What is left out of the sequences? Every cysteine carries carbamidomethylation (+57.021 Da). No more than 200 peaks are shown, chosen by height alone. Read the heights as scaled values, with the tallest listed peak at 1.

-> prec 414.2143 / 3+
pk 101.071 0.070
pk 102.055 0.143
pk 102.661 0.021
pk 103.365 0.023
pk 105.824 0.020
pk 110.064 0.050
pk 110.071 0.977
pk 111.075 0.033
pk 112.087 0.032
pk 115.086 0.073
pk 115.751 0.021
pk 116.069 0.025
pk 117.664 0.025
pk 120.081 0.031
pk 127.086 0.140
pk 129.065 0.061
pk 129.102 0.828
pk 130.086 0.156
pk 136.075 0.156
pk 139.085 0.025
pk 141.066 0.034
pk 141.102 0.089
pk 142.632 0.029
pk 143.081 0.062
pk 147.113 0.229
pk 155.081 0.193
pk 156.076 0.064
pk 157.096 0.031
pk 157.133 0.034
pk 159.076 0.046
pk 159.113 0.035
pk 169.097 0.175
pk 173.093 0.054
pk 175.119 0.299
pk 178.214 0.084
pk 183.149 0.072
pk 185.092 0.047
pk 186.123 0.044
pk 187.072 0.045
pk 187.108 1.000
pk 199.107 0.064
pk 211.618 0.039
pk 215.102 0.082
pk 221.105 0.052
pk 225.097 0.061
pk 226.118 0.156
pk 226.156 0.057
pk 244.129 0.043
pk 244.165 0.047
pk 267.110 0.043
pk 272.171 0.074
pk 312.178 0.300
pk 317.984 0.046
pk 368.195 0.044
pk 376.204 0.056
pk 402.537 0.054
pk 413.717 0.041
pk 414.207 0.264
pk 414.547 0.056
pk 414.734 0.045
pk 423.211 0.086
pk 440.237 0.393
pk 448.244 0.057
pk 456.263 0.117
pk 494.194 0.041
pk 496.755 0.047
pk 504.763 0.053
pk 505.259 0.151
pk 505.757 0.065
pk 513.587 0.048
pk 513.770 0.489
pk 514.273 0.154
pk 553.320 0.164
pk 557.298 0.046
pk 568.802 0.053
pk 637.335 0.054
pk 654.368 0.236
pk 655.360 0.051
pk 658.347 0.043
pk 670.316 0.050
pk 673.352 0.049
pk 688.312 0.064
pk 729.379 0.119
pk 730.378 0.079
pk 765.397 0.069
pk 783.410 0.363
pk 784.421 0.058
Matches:
1. DVDKETLQHR: 0.99
Modifications: none
Theoretical neutral mass: 1239.6208 Da
Matched intensity: 55%
Neutral mass: 1239.621 Da
Termini: one end was not made by the enzyme
Residues the ladder does not order: D1-V2, D3-K4
Ion assignments: {"187.108": "a2", "110.071": "imm(H)", "513.770": "y8(2+)", "440.237": "y3", "783.410": "y6", "312.178": "y2", "175.119": "y1", "414.207": "p(3+)", "654.368": "y5", "553.320": "y4", "514.273": "y8(2+) M+1", "505.259": "y8-17(2+)", "102.055": "imm(E)", "423.211": "y3-17", "215.102": "b2", "101.071": "imm(Q)", "765.397": "y6-18", "505.757": "y8-17(2+) M+1", "688.312": "b6", "784.421": "y6 M+1", "414.547": "p(3+) M+1", "637.335": "y5-17", "504.763": "y8-18(2+)", "221.105": "b4-17(2+)", "244.129": "internal DK", "111.075": "imm(H) M+1", "112.087": "imm(R-17)"}

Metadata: Sample conditions: run type: standard; material: synthetic tryptic peptide pool. Acquired on Orbitrap Fusion ETD with HCD. These are synthetic peptides, not a digest.